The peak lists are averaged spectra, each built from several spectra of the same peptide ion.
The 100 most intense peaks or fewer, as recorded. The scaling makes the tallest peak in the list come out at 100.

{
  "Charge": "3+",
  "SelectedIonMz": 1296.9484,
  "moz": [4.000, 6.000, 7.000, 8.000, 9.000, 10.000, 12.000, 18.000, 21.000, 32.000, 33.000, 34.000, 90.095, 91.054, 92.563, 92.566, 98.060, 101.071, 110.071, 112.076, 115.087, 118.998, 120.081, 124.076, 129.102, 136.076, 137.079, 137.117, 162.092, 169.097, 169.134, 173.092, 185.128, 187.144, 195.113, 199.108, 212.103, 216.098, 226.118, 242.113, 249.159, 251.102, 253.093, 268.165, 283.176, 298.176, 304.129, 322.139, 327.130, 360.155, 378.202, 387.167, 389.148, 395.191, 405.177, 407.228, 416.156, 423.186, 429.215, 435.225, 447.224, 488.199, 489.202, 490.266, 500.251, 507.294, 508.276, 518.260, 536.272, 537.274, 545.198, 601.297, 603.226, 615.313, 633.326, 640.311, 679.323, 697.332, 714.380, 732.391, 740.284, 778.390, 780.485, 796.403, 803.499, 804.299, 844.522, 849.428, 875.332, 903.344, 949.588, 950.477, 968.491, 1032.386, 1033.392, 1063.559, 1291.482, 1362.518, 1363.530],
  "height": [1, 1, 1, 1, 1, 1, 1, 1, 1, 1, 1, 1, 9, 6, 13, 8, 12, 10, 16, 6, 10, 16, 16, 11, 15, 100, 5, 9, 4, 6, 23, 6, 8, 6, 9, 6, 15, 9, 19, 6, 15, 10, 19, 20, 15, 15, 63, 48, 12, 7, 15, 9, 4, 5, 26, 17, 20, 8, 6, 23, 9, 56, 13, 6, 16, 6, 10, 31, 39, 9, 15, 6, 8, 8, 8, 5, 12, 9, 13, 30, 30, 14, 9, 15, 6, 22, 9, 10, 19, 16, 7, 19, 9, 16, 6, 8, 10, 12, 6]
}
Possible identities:
  ASYITPVPGGVGPM[+15.9949]TVATLIENTLQAC[+57.0215]VEYHDPQDE, 0.90
Modifications: oxidation on M14 and carbamidomethylation on C27 | Protein: Bifunctional protein FolD (folD, P24186) | Location: 253-288 | Order taken from the database: A1-Y3, P8-Q25, C27-V28, P33-E36
Fragment assignments: {"101.071": "imm Q", "110.071": "imm H", "136.076": "imm Y", "137.079": "imm Y M+1", "173.092": "internal AT", "199.108": "internal TP", "212.103": "internal PGG", "216.098": "internal NT", "226.118": "internal PQ", "251.102": "internal SY", "253.093": "internal HD", "298.176": "internal TPV", "304.129": "b3-H2O", "322.139": "b3", "378.202": "internal YIT", "389.148": "internal C[+57.0215]VE", "407.228": "a4", "416.156": "internal YHD", "435.225": "b4", "488.199": "y4", "489.202": "y4 M+1", "507.294": "internal PVPGGV", "508.276": "a5", "518.260": "b5-H2O", "536.272": "b5", "537.274": "b5 M+1", "545.198": "internal EYHD", "603.226": "y5", "615.313": "b6-H2O", "633.326": "b6", "714.380": "b7-H2O", "732.391": "b7", "740.284": "y6", "903.344": "y7", "1032.386": "y8", "1033.392": "y8 M+1", "1291.482": "y10", "1362.518": "y11", "1363.530": "y11 M+1"}

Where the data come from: The biological source of the sample is Escherichia coli. The fragmentation method was HCD.